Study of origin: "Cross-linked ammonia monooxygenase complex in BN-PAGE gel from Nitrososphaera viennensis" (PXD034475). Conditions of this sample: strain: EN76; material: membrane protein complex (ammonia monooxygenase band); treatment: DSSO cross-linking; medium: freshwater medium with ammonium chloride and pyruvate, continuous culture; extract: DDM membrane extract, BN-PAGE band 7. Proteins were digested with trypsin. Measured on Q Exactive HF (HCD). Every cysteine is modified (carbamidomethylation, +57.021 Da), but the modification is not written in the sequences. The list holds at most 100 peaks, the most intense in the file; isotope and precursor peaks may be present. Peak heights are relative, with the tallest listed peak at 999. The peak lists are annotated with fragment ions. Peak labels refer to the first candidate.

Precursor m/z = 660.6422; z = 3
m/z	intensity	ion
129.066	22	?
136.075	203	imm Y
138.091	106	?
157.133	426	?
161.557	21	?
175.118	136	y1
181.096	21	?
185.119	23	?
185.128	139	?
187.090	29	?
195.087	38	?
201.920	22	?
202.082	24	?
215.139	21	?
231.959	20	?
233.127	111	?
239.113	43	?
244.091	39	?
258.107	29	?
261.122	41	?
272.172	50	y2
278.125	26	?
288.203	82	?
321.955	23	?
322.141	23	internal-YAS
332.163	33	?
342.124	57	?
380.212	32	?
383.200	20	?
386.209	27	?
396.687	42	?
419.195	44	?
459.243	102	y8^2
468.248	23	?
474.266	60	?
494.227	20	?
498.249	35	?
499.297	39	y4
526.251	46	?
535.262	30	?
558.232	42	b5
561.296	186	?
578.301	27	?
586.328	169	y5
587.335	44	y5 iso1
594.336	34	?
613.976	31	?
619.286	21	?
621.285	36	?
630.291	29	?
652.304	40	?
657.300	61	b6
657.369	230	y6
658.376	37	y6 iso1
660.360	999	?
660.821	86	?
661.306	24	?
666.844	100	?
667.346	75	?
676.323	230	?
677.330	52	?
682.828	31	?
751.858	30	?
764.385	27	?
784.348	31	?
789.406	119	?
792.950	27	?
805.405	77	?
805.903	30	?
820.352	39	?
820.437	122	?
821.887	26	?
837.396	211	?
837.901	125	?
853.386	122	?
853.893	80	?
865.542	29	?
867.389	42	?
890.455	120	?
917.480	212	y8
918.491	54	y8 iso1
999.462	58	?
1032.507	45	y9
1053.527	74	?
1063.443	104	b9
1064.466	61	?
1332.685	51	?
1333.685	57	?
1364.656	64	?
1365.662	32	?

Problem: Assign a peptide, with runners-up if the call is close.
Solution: SSVHM[Oxidation]VYQDPYASLNPR
Conf.: very strong, 99%

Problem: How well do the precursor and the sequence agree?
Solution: Error in ppm: -8.0 (calculated m/z 660.6475).

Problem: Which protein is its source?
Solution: Peptide/opine/nickel ABC uptake transporter, ATP-binding protein (appF, A0A060HRQ3), residues 97 to 113.